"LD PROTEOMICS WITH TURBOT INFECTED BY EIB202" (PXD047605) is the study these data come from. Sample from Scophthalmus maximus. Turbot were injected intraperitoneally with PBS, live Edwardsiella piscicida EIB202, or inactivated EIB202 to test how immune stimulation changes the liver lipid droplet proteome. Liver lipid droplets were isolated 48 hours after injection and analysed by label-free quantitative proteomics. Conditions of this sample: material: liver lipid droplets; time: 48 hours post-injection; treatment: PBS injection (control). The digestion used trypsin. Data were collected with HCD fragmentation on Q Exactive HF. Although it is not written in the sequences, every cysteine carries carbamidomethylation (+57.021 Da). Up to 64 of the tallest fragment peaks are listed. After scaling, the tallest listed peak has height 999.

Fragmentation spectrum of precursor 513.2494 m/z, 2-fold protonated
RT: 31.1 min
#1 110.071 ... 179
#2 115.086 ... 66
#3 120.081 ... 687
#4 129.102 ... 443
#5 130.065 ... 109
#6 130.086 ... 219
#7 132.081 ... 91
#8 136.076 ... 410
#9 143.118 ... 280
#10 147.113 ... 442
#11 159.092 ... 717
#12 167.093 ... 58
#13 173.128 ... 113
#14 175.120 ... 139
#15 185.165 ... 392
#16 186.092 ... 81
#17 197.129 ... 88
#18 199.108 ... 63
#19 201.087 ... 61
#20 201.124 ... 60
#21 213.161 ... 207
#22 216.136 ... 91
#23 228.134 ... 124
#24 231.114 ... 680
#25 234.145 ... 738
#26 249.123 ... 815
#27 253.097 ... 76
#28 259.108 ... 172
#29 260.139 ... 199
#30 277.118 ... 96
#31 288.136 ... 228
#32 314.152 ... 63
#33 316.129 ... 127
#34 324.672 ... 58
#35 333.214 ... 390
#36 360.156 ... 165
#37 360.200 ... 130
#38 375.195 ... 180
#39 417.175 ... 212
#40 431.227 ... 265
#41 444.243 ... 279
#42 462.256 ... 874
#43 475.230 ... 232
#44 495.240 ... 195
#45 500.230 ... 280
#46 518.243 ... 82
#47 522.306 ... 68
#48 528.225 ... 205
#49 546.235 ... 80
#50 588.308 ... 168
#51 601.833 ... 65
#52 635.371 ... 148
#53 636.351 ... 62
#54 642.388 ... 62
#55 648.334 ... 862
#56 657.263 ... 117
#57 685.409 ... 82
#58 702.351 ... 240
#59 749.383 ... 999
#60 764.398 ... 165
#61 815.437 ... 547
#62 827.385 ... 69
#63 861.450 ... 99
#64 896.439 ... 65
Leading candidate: EFTWEVSK [99%]
Precursor mass error: -2.3 ppm | Share of listed intensity explained: 58% | Backbone bonds with an ion: 6 of 7 | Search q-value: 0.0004 | Measured neutral mass: 1024.484 Da
Annotated peaks: 147.113 y1; 234.145 y2; 333.214 y3; 462.256 y4; 648.334 y5; 324.672 y5++; 749.383 y6; 375.195 y6++; 277.118 b2; 129.102 y1-H2O; 130.086 y1-NH3; 216.136 y2-H2O; 444.243 y4-H2O; 259.108 b2-H2O; 360.156 b3-H2O; 546.235 b4-H2O; 249.123 a2; 260.139 internal TW-CO; 288.136 internal TW; 316.129 internal WE; 417.175 internal TWE; 120.081 immonium F; 159.092 immonium W